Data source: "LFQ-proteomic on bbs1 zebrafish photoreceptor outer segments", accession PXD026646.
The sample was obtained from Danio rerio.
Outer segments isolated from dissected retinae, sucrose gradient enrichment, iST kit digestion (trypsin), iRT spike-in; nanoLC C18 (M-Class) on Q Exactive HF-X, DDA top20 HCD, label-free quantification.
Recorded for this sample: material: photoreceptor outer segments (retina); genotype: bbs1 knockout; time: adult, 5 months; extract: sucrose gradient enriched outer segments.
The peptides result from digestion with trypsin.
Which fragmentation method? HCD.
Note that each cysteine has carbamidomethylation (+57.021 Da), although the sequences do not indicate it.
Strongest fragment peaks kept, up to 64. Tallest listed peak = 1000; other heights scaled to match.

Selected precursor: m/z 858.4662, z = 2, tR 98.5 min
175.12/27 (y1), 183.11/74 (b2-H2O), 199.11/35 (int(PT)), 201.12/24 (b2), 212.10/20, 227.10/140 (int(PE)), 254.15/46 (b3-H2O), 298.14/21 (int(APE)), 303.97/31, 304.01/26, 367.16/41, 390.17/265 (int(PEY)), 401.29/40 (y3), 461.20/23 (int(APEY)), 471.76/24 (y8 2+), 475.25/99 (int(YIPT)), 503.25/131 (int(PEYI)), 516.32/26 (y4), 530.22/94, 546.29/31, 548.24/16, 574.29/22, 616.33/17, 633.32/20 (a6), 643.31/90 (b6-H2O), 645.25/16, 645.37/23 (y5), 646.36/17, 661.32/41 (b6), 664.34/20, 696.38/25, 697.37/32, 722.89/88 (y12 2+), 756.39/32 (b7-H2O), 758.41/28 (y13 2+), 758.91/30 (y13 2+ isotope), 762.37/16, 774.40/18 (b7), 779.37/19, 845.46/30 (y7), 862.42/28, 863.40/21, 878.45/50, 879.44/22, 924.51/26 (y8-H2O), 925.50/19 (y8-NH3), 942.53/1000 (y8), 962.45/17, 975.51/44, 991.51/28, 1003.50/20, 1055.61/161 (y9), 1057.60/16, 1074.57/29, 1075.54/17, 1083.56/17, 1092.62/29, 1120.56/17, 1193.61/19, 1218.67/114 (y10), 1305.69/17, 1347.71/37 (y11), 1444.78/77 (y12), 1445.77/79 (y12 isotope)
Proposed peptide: ISAPEYIPTVEDILR
Estimated confidence: 0.99
Bonds covered: 11 of 14; Organism: Danio rerio; Measured neutral mass: 1714.918 Da